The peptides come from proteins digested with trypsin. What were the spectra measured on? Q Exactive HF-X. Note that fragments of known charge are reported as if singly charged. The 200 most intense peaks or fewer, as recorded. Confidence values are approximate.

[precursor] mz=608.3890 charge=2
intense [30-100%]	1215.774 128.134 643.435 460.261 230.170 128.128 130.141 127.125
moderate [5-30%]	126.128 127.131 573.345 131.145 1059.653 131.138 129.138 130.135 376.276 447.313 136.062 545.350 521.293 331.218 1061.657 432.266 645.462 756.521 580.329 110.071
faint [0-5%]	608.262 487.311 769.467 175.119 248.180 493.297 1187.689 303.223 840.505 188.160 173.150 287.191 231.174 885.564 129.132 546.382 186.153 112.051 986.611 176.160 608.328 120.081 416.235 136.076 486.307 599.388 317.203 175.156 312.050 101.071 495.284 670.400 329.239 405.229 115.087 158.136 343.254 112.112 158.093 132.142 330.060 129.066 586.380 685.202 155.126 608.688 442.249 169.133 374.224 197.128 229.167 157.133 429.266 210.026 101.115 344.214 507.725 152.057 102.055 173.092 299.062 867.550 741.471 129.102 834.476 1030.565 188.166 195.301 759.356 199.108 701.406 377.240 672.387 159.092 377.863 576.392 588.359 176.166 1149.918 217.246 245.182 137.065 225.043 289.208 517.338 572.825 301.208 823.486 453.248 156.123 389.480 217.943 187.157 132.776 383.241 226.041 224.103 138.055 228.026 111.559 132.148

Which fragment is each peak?
y1 +K[+229.1629] 376.28, y2 +A 447.31, y3 +V 546.38, y4 +P 643.44, y5 +I 756.52, y6 +E 885.56, b1 +[+229.1629]-T 331.22, b2 +E 460.26, b3 +I 573.35, b4 +P 670.40, b5 +V 769.47, b6 +A 840.51, y6-H2O 867.55, b2-H2O 442.25, a1 303.22, a2 432.27, a3 545.35, a5 741.47, parent-H2O^2 599.39, parent 1215.77, int. PV-CO 169.13, int. PV 197.13, imm(E) 102.06, tag ion 230.17, tag reporter 126.13, tag reporter 127.13, tag reporter 127.13, tag reporter 128.13, tag reporter 128.13, tag reporter 129.13, tag reporter 129.14, tag reporter 130.14, tag reporter 130.14, tag reporter 131.14, tag reporter 131.15, tag reporter 13C 132.14, tag reporter 13C 132.15, tag ion 13C 231.17

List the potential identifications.
[+229.1629]-TEIPVAK[+229.1629] (confidence 99%)

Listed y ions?
y1, y2, y3, y4, y5 and y6.

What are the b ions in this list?
b1, b2, b3, b4, b5 and b6.